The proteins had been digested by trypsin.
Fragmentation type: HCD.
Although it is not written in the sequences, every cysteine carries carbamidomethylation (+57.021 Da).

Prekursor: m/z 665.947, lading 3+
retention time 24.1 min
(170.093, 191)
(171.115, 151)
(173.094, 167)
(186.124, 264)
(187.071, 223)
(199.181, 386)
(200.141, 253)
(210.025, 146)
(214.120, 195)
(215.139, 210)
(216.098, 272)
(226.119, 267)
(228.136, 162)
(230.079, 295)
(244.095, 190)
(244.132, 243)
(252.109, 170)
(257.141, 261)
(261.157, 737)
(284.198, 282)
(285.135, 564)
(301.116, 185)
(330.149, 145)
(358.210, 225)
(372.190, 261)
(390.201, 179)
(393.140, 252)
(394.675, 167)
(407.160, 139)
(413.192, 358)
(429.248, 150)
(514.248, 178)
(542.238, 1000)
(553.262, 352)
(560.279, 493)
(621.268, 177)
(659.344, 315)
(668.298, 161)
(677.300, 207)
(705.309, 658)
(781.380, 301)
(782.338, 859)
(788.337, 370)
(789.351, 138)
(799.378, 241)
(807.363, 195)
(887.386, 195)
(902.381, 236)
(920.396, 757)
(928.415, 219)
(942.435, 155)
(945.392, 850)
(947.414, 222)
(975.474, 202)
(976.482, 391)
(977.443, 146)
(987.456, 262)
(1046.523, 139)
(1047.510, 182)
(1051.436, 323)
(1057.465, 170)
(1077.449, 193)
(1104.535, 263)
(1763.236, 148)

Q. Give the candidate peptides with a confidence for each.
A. HFGAEYTNMYDNYENK, probability 0.99

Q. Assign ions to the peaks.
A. [(261.16, "y2"), (390.20, "y3"), (553.26, "y4"), (782.34, "y6"), (945.39, "y7"), (285.14, "b2"), (413.19, "b4"), (542.24, "b5"), (705.31, "b6"), (920.40, "b8"), (1051.44, "b9"), (244.13, "y2-NH3"), (372.19, "y3-H2O"), (788.34, "b7-H2O"), (394.68, "b7-H2O++"), (902.38, "b8-H2O"), (257.14, "a2"), (216.10, "internal TN"), (230.08, "internal DN"), (244.10, "internal EN"), (393.14, "internal YDN"), (407.16, "internal NYE")]

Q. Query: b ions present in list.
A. b2, b4, b5, b6, b8 and b9.

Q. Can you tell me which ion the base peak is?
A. m/z 542.238 is assigned as b5, that is, the first 5 residues (HFGAE), charge 1+.

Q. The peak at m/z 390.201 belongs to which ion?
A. m/z 390.201 is identified as y3, representing the last 3 residues (ENK), charge 1+.

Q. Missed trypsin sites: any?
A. No site was missed.